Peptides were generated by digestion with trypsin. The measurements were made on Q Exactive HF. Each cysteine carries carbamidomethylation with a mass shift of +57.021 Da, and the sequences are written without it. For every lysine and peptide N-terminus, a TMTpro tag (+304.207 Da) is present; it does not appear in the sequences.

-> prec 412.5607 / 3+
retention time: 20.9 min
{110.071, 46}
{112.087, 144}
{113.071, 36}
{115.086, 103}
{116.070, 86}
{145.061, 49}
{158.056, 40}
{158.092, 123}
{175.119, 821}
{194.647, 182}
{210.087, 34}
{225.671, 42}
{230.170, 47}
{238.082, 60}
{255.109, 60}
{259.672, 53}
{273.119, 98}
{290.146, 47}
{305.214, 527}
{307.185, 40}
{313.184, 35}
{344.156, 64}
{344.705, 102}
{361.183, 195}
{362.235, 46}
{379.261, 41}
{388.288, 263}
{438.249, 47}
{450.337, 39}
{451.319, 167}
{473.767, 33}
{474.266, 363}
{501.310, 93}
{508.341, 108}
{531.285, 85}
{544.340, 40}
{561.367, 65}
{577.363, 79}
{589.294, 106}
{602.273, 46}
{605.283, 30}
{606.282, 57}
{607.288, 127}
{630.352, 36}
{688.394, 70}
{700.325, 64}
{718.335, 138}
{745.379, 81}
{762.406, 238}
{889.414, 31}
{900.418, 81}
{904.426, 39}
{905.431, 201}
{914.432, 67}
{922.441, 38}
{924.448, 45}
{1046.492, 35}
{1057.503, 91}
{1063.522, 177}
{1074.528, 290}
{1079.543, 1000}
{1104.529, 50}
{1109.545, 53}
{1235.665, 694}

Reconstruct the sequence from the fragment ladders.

Precursor at m/z 412.5607 and 3+, hence neutral mass 1234.660 Da.

y ions, from the C-terminus, starting at water plus a proton (19.018):
y1 175.119: +156.101 = R
y2 290.146: +115.027 = D
y3 361.183: +71.037 = A
y4 474.266: +113.083 = L/I
y5 589.294: +115.028 = D
y6 718.335: +129.041 = E
Last y ion to MH+: 517.33 = a gap, perhaps G + R, or N + V, after taking off the terminal +304.21

b ladder as read from the N-terminus, with a proton (1.007) as the base:
b1 362.235: +361.228 = G with the terminal +304.21
b? 762.406: +400.171 = a gap of unknown composition

Given the precursor mass, the b ion at 362.235 and the y ion at 718.335 break bonds that are 156.10 apart: R

Peptide matched to the spectrum: GREDIADR, computed mass 1234.659 Da. The ladders do not distinguish L from I.

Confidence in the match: 99%
Interpreted peaks:
- 175.119: y1
- 290.146: y2
- 361.183: y3
- 474.266: y4
- 589.294: y5
- 718.335: y6
- 362.235: b1
- 259.672: b2²⁺
- 762.406: b4
- 438.249: b5²⁺
- 473.767: b6²⁺
- 531.285: b7²⁺
- 158.092: y1-NH3
- 273.119: y2-NH3
- 344.156: y3-NH3
- 700.325: y6-H2O
- 501.310: b2-NH3
- 630.352: b3-NH3
- 745.379: b4-NH3
- 1235.665: precursor
- 112.087: imm R-NH3
- 305.214: tag ion